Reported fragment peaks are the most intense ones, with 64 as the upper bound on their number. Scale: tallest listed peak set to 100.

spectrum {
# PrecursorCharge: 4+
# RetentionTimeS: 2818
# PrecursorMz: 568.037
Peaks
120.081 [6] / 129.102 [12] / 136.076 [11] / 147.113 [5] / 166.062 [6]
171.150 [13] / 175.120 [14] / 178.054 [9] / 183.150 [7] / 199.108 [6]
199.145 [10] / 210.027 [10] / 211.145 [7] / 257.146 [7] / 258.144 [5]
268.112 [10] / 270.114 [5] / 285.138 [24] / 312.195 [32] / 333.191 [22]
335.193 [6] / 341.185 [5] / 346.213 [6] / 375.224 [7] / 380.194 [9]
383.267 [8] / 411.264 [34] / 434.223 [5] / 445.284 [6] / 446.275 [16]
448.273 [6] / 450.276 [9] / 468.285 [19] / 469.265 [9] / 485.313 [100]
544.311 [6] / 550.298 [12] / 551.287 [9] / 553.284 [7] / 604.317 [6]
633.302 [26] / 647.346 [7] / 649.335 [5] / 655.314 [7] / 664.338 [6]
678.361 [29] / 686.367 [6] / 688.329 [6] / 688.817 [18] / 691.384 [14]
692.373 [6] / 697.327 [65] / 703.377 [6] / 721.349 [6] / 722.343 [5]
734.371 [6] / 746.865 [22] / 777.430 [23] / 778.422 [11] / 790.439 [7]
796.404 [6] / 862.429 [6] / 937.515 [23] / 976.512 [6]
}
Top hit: IEHLGQVVQC(+57.02)SREEGLVC(+57.02)R (0.99)
Molecular formula: C93H157N31O31S2
Theoretical neutral mass: 2268.1103 Da
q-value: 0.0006
Observed mass: 2268.119 Da
Specificity: one end was not made by the enzyme
Fragment annotation: [(175.120, "y1"), (380.194, "b3"), (434.223, "y3"), (550.298, "b5"), (553.284, "y9(2+)"), (604.317, "y5"), (633.302, "y10(2+)"), (678.361, "b6"), (688.329, "y11-H2O(2+)"), (688.817, "y11-NH3(2+)"), (697.327, "y11(2+)"), (746.865, "y12(2+)"), (777.430, "b7"), (796.404, "y13(2+)"), (862.429, "y7")]

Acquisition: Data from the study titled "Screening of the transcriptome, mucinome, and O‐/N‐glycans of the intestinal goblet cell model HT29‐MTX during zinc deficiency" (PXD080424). Organism of origin: Homo sapiens. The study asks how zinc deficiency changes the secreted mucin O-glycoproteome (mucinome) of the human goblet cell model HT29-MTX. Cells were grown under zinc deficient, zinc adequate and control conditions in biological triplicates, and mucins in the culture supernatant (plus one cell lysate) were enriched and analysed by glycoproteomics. Protein digestion was performed with trypsin. Fragmentation by HCD; spectra measured on Orbitrap Eclipse.